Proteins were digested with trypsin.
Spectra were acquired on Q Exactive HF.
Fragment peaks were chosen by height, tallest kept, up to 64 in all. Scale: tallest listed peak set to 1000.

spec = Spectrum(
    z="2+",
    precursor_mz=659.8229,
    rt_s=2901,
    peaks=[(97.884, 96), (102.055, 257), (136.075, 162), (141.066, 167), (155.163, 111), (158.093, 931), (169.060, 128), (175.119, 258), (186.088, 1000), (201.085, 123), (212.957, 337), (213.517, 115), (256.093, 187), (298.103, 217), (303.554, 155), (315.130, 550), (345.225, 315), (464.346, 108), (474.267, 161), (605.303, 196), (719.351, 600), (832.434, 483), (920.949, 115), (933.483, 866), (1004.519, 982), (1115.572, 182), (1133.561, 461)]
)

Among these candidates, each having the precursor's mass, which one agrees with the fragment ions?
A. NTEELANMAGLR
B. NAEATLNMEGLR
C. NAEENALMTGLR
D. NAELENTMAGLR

B fits best. Match counts for b and y ions: 2 for A, 11 for B, 6 for C and 6 for D.

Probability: 0.99
Assignments:
102.055: imm. E
158.093: a2
169.060: b2-NH3
175.119: y1
186.088: b2
201.085: int(AE)
298.103: b3-NH3
315.130: b3
345.225: y3
474.267: y4
605.303: y5
719.351: y6
832.434: y7
933.483: y8
1004.519: y9
1133.561: y10